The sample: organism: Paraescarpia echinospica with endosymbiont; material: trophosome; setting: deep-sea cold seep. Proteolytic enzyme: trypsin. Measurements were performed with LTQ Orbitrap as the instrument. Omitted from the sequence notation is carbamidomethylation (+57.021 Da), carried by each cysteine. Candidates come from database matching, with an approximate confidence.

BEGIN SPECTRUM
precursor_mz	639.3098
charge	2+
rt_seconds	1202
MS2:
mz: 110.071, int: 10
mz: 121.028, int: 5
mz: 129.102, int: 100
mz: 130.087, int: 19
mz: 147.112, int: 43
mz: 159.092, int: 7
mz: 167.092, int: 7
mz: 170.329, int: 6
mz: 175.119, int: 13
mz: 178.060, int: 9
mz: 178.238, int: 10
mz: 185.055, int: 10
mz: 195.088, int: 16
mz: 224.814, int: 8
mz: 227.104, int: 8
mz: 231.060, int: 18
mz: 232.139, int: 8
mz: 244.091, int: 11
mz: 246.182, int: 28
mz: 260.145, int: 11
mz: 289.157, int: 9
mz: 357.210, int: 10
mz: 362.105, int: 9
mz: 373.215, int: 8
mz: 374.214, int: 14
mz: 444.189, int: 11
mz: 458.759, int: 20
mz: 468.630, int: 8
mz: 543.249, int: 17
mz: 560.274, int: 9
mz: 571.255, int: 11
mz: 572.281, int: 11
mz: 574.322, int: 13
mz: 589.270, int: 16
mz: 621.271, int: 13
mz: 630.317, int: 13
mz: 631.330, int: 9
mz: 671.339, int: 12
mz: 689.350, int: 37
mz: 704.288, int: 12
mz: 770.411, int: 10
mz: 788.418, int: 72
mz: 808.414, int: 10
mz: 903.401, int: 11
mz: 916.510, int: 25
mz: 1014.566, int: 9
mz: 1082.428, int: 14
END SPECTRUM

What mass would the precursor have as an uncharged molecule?
M = (m/z − 1.00728) × 2 = 1276.605 Da.

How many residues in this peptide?
The peptide is 11 residues long.

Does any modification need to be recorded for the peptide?
Modifications to report: none.

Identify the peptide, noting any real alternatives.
{"DDMKVDQAEVK": "99%"}

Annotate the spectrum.
147.112 is y1, 246.182 is y2, 574.322 is y5, 689.350 is y6, 788.418 is y7, 916.510 is y8, 458.759 is y8++, 231.060 is b2, 362.105 is b3, 589.270 is b5, 704.288 is b6, 903.401 is b8, 129.102 is y1-H2O, 130.087 is y1-NH3, 357.210 is y3-H2O, 671.339 is y6-H2O, 770.411 is y7-H2O, 571.255 is b5-H2O, 244.091 is int DQ, 260.145 is int MK

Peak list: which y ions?
y1, y2, y5, y6, y7 and y8.

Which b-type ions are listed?
b2, b3, b5, b6 and b8.